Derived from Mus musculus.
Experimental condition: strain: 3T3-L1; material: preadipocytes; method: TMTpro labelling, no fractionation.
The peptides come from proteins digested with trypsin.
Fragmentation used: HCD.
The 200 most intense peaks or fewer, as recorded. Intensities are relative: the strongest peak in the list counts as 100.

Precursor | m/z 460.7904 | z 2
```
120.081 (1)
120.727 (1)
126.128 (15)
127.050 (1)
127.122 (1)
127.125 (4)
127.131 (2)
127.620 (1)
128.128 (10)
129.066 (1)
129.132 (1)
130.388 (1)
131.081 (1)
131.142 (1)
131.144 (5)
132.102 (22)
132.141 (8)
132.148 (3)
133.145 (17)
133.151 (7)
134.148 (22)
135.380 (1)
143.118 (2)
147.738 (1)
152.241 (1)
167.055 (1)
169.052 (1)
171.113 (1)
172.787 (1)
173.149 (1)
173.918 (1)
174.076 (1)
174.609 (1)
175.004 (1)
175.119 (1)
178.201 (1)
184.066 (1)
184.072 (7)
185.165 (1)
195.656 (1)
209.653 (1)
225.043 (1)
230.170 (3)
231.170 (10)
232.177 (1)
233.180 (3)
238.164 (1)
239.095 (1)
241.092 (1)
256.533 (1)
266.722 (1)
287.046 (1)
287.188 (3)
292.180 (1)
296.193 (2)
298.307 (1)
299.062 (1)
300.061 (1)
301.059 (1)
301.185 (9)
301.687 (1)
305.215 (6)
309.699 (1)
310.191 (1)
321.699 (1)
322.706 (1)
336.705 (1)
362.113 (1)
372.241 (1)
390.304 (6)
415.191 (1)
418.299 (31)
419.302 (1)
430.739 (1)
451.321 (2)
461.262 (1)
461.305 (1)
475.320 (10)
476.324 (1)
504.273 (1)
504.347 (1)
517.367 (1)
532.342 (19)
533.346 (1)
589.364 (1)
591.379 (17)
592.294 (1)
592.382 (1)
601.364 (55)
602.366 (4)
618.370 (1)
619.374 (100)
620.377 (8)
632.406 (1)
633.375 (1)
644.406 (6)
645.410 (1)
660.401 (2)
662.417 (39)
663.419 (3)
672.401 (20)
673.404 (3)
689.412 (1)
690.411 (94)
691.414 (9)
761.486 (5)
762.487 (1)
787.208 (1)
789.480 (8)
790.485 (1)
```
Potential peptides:
1. (+304.21)-LGGSAVI	confident
Molecular formula: C35[13C]7H74N8[15N]2O12; Calculated mass: 919.5663 Da; Explained intensity: 85%; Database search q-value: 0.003; Observed mass: 919.566 Da; Stretches of unproven order: none
Ion assignments: 126.128 reporter ion, 127.122 reporter ion, 127.125 reporter ion, 127.131 reporter ion, 128.128 reporter ion, 129.132 reporter ion, 131.142 reporter ion, 131.144 reporter ion, 132.141 reporter ion, 132.148 reporter ion, 133.145 reporter ion, 133.151 reporter ion, 134.148 reporter ion, 143.118 int. AV-CO, 171.113 int. AV, 231.170 y2, 305.215 tag ion, 390.304 a1, 418.299 b1, 419.302 b1 M+1, 475.320 b2, 476.324 b2 M+1, 504.347 a3, 532.342 b3, 533.346 b3 M+1, 591.379 a4, 592.382 a4 M+1, 601.364 b4-H2O, 602.366 b4-H2O M+1, 619.374 b4, 620.377 b4 M+1, 662.417 a5, 663.419 a5 M+1, 672.401 b5-H2O, 673.404 b5-H2O M+1, 690.411 b5, 691.414 b5 M+1, 761.486 a6, 762.487 a6 M+1, 789.480 b6, 790.485 b6 M+1